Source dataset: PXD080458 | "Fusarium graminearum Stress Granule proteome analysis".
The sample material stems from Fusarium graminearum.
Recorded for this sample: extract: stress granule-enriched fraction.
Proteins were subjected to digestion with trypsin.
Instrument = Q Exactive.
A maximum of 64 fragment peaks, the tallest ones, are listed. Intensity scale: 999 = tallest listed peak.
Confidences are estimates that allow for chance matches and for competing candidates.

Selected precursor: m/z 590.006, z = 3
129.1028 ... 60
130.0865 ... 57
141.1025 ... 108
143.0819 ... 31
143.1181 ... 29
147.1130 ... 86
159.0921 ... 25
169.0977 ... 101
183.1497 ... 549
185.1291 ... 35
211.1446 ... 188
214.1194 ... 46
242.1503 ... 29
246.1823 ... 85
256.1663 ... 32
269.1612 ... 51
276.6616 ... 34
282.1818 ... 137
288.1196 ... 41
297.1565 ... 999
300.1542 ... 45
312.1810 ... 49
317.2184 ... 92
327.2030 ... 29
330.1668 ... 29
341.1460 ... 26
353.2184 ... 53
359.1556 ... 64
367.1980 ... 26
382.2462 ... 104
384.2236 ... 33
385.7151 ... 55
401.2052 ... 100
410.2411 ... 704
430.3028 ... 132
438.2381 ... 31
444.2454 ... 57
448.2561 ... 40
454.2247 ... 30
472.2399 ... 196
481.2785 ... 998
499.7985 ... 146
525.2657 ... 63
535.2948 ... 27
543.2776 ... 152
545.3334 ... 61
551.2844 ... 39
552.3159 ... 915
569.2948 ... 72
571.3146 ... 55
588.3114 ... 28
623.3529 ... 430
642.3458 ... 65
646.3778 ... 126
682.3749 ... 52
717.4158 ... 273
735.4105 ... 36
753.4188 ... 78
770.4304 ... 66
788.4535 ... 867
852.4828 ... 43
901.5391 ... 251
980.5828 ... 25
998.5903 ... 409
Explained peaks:
147.11: y1
246.18: y2
317.22: y3
430.30: y4
545.33: y5
646.38: y6
717.42: y7
788.45: y8
901.54: y9
998.59: y10
499.80: y10(2+)
169.10: b2
297.16: b3
410.24: b4
481.28: b5
552.32: b6
623.35: b7
129.10: y1-18
130.09: y1-17
980.58: y10-18
141.10: a2
269.16: a3
382.25: a4
143.08: int(AA)
183.15: int(PI-28)
185.13: int(IA)
211.14: int(PI)
214.12: int(AAA)
242.15: int(QI)
256.17: int(IAA)
282.18: int(PIA)
288.12: int(ATD)
300.15: int(DLA)
327.20: int(IAAA)
330.17: int(TDL)
353.22: int(PIAA)
359.16: int(AATD)
384.22: int(AQIA)
401.21: int(ATDL)
569.29: int(PIAATD)
Assignment: (+26)-AAQIAAAFPIAATDLAVK [good]
Calculated monoisotopic mass: 1766.9931 Da
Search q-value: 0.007
Taxon: Gibberella zeae